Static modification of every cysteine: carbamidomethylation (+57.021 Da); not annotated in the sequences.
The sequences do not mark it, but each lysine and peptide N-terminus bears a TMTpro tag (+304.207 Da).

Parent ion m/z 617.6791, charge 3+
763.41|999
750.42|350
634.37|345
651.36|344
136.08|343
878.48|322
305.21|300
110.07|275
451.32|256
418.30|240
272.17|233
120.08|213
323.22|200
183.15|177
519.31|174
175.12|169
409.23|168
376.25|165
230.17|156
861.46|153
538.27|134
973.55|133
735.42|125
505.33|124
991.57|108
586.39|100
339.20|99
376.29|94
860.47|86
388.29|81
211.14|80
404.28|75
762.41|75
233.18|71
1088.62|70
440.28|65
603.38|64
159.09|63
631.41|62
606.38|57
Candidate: LSEEPLQVLEHPR (99%)
Chemical formula: C76[13C]7H136N20[15N]2O25
Mass error: -3.7 ppm
Share of listed intensity explained: 69%
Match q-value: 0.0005
Protein match: Endoplasmic reticulum aminopeptidase 1 (ERAP1, Q9NZ08)
Position in protein: 115-127
Taxon: Homo sapiens
Measured neutral mass: 1850.015 Da
Order taken from the database: none
Identified fragments: y(1)+ (175.12), y(2)+ (272.17), y(3)+ (409.23), y(4)+ (538.27), y(5)+ (651.36), y(6)+ (750.42), y(7)+ (878.48), y(8)+ (991.57), y(9)+ (1088.62), b(1)+ (418.30), b(2)+ (505.33), b(3)+ (634.37), b(4)+ (763.41), b(5)+ (860.47), b(6)+ (973.55), y(7)-NH3+ (861.46), a(3)+ (606.38), a(4)+ (735.42), PL-CO internal (183.15), PL internal (211.14), PLQ internal (339.20), imm H (110.07), whole tag (305.21)

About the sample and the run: Sample organism: Homo sapiens. The protein sample was treated with trypsin for digestion. Spectra from Orbitrap Exploris 480, fragmentation method HCD.